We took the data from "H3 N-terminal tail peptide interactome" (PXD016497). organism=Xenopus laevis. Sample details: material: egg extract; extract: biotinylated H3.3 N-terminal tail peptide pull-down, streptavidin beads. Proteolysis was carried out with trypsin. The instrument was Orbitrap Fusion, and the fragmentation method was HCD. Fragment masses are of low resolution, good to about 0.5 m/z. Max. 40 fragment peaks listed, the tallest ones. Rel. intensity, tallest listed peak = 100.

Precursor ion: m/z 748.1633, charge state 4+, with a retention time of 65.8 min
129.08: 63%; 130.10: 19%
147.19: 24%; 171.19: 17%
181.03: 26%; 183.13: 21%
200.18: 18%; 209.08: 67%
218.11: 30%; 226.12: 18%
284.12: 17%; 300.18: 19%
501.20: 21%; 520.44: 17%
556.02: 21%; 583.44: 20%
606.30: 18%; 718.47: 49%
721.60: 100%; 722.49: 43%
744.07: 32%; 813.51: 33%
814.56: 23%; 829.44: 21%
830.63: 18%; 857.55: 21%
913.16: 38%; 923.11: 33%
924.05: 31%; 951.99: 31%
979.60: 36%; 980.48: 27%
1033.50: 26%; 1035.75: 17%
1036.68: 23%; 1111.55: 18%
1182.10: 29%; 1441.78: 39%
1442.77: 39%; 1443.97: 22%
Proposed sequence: HAYEKPTPIQAQAIPAIMSGRDLIGIAK - 90%
Bonds covered: 10 of 27; Measured neutral mass: 2988.624 Da; Order not shown by the fragments: Y3-E4, K5-P8, I9-Q10, A11-Q12, P15-I26
Peaks accounted for: 129.08 y1-H2O, 147.19 y1, 181.03 a2, 200.18 y2-H2O, 209.08 b2, 218.11 y2, 501.20 b4, 583.44 b10++, 718.47 b13++, 721.60 y14++, 813.51 y16++, 913.16 y18++, 951.99 y27+++, 1033.50 y20++, 1441.78 y14, 1442.77 y14 13C